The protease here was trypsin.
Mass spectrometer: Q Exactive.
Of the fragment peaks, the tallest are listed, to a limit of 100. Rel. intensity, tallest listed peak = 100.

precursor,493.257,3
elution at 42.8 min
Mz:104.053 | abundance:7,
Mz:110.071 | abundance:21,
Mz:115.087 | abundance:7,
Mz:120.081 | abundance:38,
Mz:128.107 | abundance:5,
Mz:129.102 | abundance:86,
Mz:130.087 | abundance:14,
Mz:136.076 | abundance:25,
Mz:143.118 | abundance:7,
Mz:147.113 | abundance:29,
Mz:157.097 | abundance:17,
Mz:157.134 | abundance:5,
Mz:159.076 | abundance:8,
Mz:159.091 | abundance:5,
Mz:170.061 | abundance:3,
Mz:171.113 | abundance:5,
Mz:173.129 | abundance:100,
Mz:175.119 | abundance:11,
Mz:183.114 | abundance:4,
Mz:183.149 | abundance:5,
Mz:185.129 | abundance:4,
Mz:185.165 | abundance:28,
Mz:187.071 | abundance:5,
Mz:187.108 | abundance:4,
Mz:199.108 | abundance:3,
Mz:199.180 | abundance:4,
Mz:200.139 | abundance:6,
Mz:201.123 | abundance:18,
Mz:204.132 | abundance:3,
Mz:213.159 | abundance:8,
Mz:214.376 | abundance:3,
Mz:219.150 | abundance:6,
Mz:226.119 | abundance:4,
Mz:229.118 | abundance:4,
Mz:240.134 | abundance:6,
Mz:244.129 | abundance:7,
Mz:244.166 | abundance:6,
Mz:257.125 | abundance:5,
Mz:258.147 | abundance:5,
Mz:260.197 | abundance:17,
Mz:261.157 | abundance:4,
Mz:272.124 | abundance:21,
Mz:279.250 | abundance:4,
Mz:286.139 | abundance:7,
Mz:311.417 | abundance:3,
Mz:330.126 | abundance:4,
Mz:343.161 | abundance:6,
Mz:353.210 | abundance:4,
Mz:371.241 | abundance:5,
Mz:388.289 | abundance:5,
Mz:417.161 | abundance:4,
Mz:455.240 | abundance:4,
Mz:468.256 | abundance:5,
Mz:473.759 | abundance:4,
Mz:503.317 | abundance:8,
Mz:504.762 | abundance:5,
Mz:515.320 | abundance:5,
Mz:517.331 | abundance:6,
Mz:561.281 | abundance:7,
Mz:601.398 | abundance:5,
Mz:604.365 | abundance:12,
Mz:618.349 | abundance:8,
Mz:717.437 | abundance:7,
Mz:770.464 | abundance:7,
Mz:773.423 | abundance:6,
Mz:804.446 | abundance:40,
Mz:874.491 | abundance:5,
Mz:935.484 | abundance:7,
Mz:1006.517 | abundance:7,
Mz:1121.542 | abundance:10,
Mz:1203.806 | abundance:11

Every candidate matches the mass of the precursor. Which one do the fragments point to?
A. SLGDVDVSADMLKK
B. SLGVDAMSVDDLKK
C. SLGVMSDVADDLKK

Select B (SLGVDAMSVDDLKK). b and y ions matched in the spectrum: 5 for A, 12 for B and 8 for C.

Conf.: very strong
Assignments:
- 173.129: a2
- 129.102: y1-H2O
- 804.446: y7
- 147.113: y1
- 272.124: int. GVD
- 201.123: b2
- 130.087: y1-NH3
- 1121.542: y10
- 618.349: y5
- 503.317: y4
- 935.484: y8
- 1006.517: y9
- 104.053: M immonium
- 286.139: int. VDA
- 561.281: y10++
- 240.134: b3-H2O
- 343.161: int. GVDA
- 388.289: y3
- 258.147: b3
- 468.256: y8++
- 183.114: b2-H2O
- 417.161: int. SVDD